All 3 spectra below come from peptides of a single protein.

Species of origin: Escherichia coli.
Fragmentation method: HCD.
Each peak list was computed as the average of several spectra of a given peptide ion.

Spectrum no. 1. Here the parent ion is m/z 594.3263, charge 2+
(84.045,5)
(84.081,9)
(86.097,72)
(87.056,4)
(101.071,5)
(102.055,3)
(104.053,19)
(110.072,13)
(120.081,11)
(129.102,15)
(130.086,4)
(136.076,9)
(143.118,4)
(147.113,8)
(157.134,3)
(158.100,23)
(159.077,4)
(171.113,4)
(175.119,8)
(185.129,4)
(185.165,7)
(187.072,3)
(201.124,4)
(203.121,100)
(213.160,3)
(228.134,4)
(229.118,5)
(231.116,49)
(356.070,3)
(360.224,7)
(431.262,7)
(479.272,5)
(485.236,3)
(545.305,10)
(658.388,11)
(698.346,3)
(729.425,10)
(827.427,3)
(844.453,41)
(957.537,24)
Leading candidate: MVIN(deam)ALNANVK (high, 99%)
Fragment ions:
imm(K-NH3): 84.08
imm(L/I): 86.10
imm(N): 87.06
imm(M): 104.05
y1-H2O: 129.10
y1-NH3: 130.09
y1: 147.11
int(AL-CO): 157.13
int(N(deam)A-CO): 159.08
int(AL): 185.13
int(VI-CO): 185.17
int(N(deam)A): 187.07
int(IN(deam)-CO): 201.12
a2: 203.12
int(VI): 213.16
int(LN): 228.13
int(IN(deam)): 229.12
b2: 231.12
y3: 360.22
y4: 431.26
y9++: 479.27
y5: 545.31
y6: 658.39
y7: 729.43
y8-NH3: 827.43
y8: 844.45
y9: 957.54

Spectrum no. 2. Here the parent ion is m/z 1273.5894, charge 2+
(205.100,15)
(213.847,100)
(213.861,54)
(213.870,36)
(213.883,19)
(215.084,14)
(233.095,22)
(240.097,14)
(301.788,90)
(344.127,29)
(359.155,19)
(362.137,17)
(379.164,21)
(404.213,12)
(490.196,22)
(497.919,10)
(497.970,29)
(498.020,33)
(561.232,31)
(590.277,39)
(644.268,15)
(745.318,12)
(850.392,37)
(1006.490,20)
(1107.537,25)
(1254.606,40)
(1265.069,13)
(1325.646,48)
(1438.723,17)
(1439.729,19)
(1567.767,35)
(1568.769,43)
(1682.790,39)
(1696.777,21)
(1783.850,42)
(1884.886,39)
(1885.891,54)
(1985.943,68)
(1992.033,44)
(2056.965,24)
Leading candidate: MTEQATTTDELAFTRPYGEQEK (high, 99%)
Fragment ions:
a2: 205.10
b2-H2O: 215.08
b2: 233.10
b3-H2O: 344.13
int(TEQ): 359.16
b3: 362.14
y3: 404.21
b4: 490.20
b5: 561.23
y5: 590.28
b6-H2O: 644.27
b7-H2O: 745.32
y7: 850.39
y8: 1006.49
y9: 1107.54
y10: 1254.61
p-NH3++: 1265.07
y11: 1325.65
y12: 1438.72
y12 13C: 1439.73
y13: 1567.77
y13 13C: 1568.77
y14: 1682.79
b15: 1696.78
y15: 1783.85
y16: 1884.89
y16 13C: 1885.89
y17: 1985.94
y18: 2056.97

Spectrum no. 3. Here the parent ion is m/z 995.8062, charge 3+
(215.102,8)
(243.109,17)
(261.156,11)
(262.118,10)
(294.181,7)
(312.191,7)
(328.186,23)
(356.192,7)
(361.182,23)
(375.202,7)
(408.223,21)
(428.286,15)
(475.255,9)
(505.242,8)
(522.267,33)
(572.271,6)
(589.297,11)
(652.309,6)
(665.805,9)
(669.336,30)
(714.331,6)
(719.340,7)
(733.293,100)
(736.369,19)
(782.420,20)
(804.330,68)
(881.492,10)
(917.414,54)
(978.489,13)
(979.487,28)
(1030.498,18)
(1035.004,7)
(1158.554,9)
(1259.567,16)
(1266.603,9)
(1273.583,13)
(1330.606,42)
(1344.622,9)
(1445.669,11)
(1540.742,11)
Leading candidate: NQLEVM(ox)REQDAPITADQLLAPC(cam)DGER (high, 99%)
Fragment ions:
b2: 243.11
int(PIT-H2O): 294.18
int(PIT): 312.19
b3: 356.19
y3: 361.18
b11++: 665.81
b12++: 714.33
y6: 733.29
y7: 804.33
y8: 917.41
y9: 1030.50
b18++: 1035.00
y10: 1158.55
b10: 1259.57
b11-CH4SO: 1266.60
y11: 1273.58
b11: 1330.61
y12: 1344.62
y13: 1445.67
b13: 1540.74

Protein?
Malate synthase A (aceB, P08997).

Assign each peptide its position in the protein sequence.
MTEQATTTDELAFTRPYGEQEK (1-22), MVINALNANVK (102-112), NQLEVMREQDAPITADQLLAPCDGER (388-413).

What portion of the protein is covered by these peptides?
They cover 59 of 533 residues (11%).